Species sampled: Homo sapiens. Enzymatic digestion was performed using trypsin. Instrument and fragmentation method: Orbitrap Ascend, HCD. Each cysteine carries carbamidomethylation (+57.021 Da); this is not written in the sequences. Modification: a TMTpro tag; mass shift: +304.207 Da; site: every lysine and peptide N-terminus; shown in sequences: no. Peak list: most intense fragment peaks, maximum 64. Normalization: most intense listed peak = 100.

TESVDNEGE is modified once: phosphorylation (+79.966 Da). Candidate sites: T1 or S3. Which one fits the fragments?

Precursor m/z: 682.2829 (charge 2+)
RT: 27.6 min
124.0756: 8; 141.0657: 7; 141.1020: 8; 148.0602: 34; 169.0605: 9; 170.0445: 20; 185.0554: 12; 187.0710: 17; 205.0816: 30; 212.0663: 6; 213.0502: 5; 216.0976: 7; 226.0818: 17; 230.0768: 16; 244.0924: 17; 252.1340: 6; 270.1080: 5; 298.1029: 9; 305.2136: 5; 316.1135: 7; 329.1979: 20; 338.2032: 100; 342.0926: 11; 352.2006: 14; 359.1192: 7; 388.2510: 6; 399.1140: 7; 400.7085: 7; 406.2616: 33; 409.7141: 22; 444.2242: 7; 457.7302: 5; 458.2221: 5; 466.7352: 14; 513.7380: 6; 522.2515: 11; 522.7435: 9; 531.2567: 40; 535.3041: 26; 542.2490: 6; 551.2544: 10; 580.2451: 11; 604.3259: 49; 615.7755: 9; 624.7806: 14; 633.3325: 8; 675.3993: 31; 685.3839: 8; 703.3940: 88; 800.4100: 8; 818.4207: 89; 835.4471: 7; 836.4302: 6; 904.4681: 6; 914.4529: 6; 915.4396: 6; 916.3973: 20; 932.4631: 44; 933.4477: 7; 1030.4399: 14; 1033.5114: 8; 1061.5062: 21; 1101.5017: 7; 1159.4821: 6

TES(+79.97)VDNEGE, with S3 as the site. Ion(s) b1+ at 406.2616 and b2+ at 535.3041: match for S3, no match for T1.

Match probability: 0.99
Explained peaks:
m/z 148.0602: y1+ +E
m/z 205.0816: y2+ +G
m/z 406.2616: b1+ +T
m/z 535.3041: b2+ +E
m/z 916.3973: b5+ +S(+79.97)VD
m/z 1030.4399: b6+ +N
m/z 1159.4821: b7+ +E
m/z 187.0710: y2-H2O+
m/z 316.1135: y3-H2O+
m/z 604.3259: b3-H3PO4+
m/z 703.3940: b4-H3PO4+
m/z 818.4207: b5-H3PO4+
m/z 932.4631: b6-H3PO4+
m/z 1061.5062: b7-H3PO4+
m/z 216.0976: int NE-CO
m/z 226.0818: int NE-H2O
m/z 230.0768: int DN
m/z 244.0924: int NE
m/z 359.1192: int DNE
m/z 305.2136: whole tag